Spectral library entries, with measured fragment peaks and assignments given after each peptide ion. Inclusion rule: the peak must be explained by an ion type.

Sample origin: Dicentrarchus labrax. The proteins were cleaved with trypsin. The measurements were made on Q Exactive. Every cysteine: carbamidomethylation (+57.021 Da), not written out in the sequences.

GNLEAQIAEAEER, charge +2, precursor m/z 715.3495
102.055	6	immonium E
155.045	12	b2-NH3+
172.072	79	b2+
175.119	19	y1+
200.103	6	internal-AQ
201.087	7	internal-EA
215.139	7	internal-LE-CO
243.134	19	internal-LE
257.161	13	a3+
268.129	8	b3-NH3+
285.156	35	b3+
304.161	22	y2+
314.171	6	internal-LEA
397.171	12	b4-NH3+
414.198	8	b4+
433.203	7	y3+
467.224	6	b5-H2O+
468.207	11	b5-NH3+
485.236	7	b5+
504.241	26	y4+
596.269	6	b6-NH3+
633.284	25	y5+
704.320	100	y6+
817.404	69	y7+
927.452	6	y8-H2O+
928.442	13	y8-NH3+
945.464	47	y8+
1016.500	78	y9+
1145.543	31	y10+
How sure: 99%

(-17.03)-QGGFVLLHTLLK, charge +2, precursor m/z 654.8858
110.071	13	immonium H
120.081	100	immonium F
129.102	20	y1-H2O+
130.086	22	y1-NH3+
147.113	32	y1+
187.144	13	internal-TL-CO
215.139	12	internal-TL
239.114	7	internal-HT
260.196	15	y2+
334.188	5	internal-LHT-H2O
345.155	84	a4+
352.198	11	internal-LHT
364.234	5	internal-LLH
373.150	63	b4+
373.280	9	y3+
419.279	5	y7++
444.224	36	a5+
465.281	20	internal-LLHT
472.219	45	b5+
474.328	19	y4+
585.303	15	b6+
593.377	8	y5-H2O+
611.387	38	y5+
706.462	5	y6-H2O+
724.470	43	y6+
835.449	5	b8+
837.554	50	y7+
918.483	5	b9-H2O+
936.491	9	b9+
936.622	11	y8+
1031.567	7	b10-H2O+
1049.579	5	b10+
How sure: 99%

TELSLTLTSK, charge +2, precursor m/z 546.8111
84.045	16	immonium E-H2O
84.081	18	immonium K-NH3
86.097	68	immonium L/I
102.055	13	immonium E
129.102	21	y1-H2O+
147.113	10	y1+
173.128	6	internal-LS-CO
187.144	5	internal-LT-CO
197.128	10	internal-LT-H2O
201.123	9	internal-LS
203.103	100	a2+
215.139	9	internal-LT
231.097	89	b2+
234.145	10	y2+
284.160	7	internal-SLT-H2O
302.171	5	internal-SLT
335.192	21	y3+
344.181	5	b3+
448.276	10	y4+
549.325	15	y5+
662.408	12	y6+
749.439	34	y7+
862.524	31	y8+
How sure: 99%

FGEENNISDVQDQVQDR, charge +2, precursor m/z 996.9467
175.119	21	y1+
205.097	7	b2+
290.146	11	y2+
418.203	13	y3+
517.273	12	y4+
645.331	13	y5+
760.352	14	y6+
888.414	17	y7+
987.485	19	y8+
1102.508	11	y9+
1189.543	100	y10+
1302.632	9	y11+
1303.627	12	y11+ isotope
How sure: 99%